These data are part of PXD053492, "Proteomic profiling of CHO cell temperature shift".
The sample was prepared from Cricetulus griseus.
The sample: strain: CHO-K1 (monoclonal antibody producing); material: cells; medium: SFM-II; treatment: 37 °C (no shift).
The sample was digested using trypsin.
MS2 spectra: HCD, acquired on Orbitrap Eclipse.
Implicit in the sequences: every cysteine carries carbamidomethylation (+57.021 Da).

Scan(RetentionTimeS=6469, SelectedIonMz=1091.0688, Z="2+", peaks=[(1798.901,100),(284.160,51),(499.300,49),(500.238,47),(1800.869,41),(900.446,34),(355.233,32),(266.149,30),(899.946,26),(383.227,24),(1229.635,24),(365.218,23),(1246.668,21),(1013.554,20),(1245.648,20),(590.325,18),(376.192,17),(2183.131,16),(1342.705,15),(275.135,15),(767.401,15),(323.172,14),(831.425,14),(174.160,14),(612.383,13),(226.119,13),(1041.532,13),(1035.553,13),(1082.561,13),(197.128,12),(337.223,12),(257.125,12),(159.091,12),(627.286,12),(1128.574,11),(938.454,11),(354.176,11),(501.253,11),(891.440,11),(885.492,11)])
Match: VPSVPETELTDQSWLPAGVR
Certainty: 90%
Next best: -
Mods: none | Elemental formula: C97H153N25O32 | Theoretical neutral mass: 2180.1113 Da | Mass error: +5.4 ppm | Cleavages seen: 11 of 19 | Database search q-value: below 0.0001 | Measured neutral mass: 2180.123 Da | Order taken from the database: P5-E8, S13-W14, P16-R20
Explained peaks: 499.300 is y5, 612.383 is y6, 885.492 is y8, 1013.554 is y9, 1128.574 is y10, 1229.635 is y11, 1342.705 is y12, 1798.901 is y16, 899.946 is y16++, 1041.532 is y19++, 197.128 is b2, 284.160 is b3, 383.227 is b4, 891.440 is y16-NH3++, 266.149 is b3-H2O, 365.218 is b4-H2O, 1035.553 is b10-H2O, 355.233 is a4, 1082.561 is precursor-NH3++, 226.119 is internal PAG, 159.091 is Imm-W, 900.446 is y16++ 13C